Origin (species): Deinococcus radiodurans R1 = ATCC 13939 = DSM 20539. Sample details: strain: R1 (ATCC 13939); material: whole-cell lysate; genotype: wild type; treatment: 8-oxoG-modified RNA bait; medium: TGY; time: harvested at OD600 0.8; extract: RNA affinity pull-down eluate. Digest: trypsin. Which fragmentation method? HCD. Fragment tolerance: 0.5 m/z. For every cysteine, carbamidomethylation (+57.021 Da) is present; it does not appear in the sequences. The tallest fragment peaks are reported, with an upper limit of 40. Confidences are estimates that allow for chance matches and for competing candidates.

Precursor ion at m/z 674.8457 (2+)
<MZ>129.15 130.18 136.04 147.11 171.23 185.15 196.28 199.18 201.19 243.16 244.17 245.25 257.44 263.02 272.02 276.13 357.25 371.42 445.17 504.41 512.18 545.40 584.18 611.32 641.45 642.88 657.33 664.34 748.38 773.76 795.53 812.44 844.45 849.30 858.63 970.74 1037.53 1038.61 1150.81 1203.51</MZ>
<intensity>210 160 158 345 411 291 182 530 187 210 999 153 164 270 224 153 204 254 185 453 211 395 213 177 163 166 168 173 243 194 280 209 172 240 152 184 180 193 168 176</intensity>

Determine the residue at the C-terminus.
The residue is arginine (R).

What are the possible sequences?
VVLNQSYGPDTR
Posterior probability: 0.99
Next best: none

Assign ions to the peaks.
imm Y	136.04
a2	171.23
b2	199.18
y2	276.13
y5	545.40
b6	641.45
y7	795.53
b8-17	844.45
y9	1037.53
y10	1150.81

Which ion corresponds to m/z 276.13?
Ion: y2. m/z: 276.13. Corresponds to the last 2 residues (TR), charge 1+.

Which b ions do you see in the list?
b2 and b6.

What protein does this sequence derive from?
Lipase, putative (DR_0821, Q9RW48), residues 207 to 218.